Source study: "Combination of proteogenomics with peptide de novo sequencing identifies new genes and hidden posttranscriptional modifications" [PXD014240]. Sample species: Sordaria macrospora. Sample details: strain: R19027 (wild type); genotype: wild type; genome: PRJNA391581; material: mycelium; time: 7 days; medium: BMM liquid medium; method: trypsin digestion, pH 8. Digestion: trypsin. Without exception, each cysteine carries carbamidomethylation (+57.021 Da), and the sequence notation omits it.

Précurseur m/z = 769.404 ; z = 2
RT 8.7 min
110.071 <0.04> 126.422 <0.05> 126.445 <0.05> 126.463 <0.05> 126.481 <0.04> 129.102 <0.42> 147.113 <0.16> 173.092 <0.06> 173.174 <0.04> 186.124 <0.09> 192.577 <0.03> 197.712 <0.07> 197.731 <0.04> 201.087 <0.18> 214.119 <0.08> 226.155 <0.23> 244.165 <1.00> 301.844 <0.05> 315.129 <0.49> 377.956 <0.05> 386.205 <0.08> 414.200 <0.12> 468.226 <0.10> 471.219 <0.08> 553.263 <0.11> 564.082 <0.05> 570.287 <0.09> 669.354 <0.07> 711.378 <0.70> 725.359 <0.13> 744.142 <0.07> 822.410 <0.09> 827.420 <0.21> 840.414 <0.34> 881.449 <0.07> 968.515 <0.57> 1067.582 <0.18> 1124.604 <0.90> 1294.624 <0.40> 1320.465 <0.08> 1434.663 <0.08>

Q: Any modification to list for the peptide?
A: No, nothing to report.

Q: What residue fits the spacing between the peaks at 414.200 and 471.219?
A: Taking the difference yields 57.019, in agreement with glycine (G), residue mass 57.021.

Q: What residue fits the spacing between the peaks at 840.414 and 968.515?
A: With a residue mass of 128.095, lysine (K) matches the gap of 128.101.

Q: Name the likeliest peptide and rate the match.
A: {"AENVGVKEPQNGAPK": "confident"}

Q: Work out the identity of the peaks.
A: 129.102 [y1-H2O]; 147.113 [y1]; 173.092 [a2]; 186.124 [int(NV-CO)]; 201.087 [b2]; 214.119 [int(NV)]; 226.155 [y2-H2O]; 244.165 [y2]; 315.129 [b3]; 386.205 [a4]; 414.200 [b4]; 471.219 [b5]; 553.263 [b6-NH3]; 570.287 [b6]; 669.354 [y13 2+]; 711.378 [y7]; 822.410 [y8-H2O]; 827.420 [b8]; 840.414 [y8]; 968.515 [y9]; 1067.582 [y10]; 1124.604 [y11]